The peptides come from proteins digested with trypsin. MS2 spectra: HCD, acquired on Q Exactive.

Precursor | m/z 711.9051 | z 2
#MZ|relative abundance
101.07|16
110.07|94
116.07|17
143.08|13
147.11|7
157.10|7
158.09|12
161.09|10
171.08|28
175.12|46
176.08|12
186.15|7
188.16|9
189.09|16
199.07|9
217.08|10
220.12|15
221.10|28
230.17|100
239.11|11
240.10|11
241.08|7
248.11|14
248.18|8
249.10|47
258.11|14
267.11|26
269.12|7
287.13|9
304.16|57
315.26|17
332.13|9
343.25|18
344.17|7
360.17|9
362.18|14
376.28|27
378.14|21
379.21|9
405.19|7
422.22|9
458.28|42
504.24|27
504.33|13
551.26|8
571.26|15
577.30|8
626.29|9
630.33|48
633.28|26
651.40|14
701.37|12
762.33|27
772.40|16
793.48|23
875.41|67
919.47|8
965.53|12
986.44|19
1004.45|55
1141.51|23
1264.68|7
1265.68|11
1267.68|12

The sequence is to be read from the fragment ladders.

The precursor, m/z 711.9051 with charge state 2+, has neutral mass 1421.796 Da.

y ladder (C-terminus first), start = water + proton (19.018):
y1 376.28: +357.26 = K(+229.16)
y2 504.33: +128.05 = Q
y3 651.40: +147.07 = F
y5 793.48: +142.08 = a mass that would fit A + A
y7 965.53: +172.05 = tentatively D + G, order unknown
The last y ion falls 457.27 short of MH+, which corresponds to tentatively D + L/I, or E + V, or M + P, after taking off the terminal +229.16, order unknown

The b series goes from the N-terminus, and its starting value is a proton (1.007):
b1 343.25: +342.24 = L/I with the terminal +229.16
b2 458.28: +115.03 = D
b4 630.33: +172.05 = tentatively D + G, order unknown
b5 701.37: +71.04 = A
b6 772.40: +71.03 = A
b7 919.47: +147.07 = F
What remains between the final b ion and the whole peptide (MH+, less water)? 485.32 = tentatively K(+229.16) + Q, order unknown

These singly charged ions give only part of the sequence: [TMT6plex]-LD[172.05 Da]AAFQK[TMT6plex]. Any L could be I.

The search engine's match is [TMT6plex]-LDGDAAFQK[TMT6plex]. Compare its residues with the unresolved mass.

Gap 172.05 -> GD (172.048)
Calculated mass 1421.792 Da; observed 1421.796 Da.

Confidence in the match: confident
Ions assigned: Q immonium (101.07), tag ion (230.17), a1 (315.26), b1 (343.25), y1 (376.28), b2 (458.28), y2 (504.33), b4 (630.33), y3 (651.40), b5 (701.37), b6 (772.40), y5 (793.48), b7 (919.47), y7 (965.53)